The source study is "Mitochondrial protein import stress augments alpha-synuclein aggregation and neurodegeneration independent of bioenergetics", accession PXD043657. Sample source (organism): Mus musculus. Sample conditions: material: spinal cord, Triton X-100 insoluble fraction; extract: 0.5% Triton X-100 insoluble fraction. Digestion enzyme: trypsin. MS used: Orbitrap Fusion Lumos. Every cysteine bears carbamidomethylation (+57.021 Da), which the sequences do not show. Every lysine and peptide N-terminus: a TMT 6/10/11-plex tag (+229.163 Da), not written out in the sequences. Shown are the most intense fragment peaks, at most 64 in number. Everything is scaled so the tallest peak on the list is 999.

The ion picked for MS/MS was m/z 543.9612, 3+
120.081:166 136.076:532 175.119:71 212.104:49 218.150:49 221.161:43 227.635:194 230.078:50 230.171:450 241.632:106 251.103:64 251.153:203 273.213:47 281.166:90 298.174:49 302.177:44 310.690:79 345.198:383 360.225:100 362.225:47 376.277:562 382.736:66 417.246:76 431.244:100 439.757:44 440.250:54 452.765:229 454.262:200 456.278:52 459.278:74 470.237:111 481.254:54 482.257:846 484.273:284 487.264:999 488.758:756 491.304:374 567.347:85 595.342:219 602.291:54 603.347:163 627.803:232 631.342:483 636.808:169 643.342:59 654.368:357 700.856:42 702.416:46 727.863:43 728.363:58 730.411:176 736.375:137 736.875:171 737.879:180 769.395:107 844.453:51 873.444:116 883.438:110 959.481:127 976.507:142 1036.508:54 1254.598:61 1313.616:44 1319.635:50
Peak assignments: b6^2 488.76, y1 376.28, immonium Y 136.08, b3-NH3 631.34, cleaved tag 230.17, b1 345.20, y2 491.30, y3 654.37, b2-NH3 484.27, b8^2 627.80, b2^2 251.15, b4-NH3 730.41, immonium F 120.08, b6 976.51, b6-NH3 959.48, y5 883.44, y4 769.40, b5^2 431.24, b8 1254.60, y8^2 643.34, b5-NH3 844.45, int. ND 230.08
Potential peptides:
#1 DRFVNDYDK [99%]
Precursor mass error: +3.3 ppm
Intensity explained: 51%
Cleavages seen: 7 of 8
From protein: Reticulocalbin-2 (Rcn2, Q8BP92)
Stretches of unproven order: F3-V4